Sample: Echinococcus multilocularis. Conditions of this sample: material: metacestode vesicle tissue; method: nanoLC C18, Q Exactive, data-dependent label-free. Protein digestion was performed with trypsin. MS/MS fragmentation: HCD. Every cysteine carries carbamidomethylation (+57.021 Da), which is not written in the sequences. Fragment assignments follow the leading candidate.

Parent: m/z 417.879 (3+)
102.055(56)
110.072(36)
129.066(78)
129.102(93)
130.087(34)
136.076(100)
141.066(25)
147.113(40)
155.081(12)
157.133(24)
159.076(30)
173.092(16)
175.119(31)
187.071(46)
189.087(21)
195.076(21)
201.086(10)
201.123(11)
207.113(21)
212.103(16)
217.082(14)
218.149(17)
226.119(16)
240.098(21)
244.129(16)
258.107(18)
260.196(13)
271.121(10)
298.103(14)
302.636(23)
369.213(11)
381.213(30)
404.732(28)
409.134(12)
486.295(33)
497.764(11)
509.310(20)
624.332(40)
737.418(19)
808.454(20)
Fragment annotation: 147.113 [y1+]; 218.149 [y2+]; 381.213 [y3+]; 509.310 [y4+]; 624.332 [y5+]; 737.418 [y6+]; 369.213 [y6++]; 808.454 [y7+]; 404.732 [y7++]; 497.764 [y9++]; 258.107 [b2+]; 129.102 [y1-H2O+]; 130.087 [y1-NH3+]; 201.123 [y2-NH3+]; 240.098 [b2-H2O+]; 298.103 [b3-NH3+]; 102.055 [a1+]; 159.076 [internal GE-CO]; 173.092 [internal EA-CO]; 187.071 [internal GE]; 201.086 [internal EA]; 244.129 [internal DK]; 136.076 [Y immonium]
Putative peptide: EQGEALDKYAK
Probability correct: 99%
PTMs: none; Formula: C54H86N14O20; Protein: Malate dehydrogenase, cytoplasmic (EmuJ_000417100, A0A068Y451); Organism: Echinococcus multilocularis; Order not fixed by the main ion series: E1-Q2, G3-E4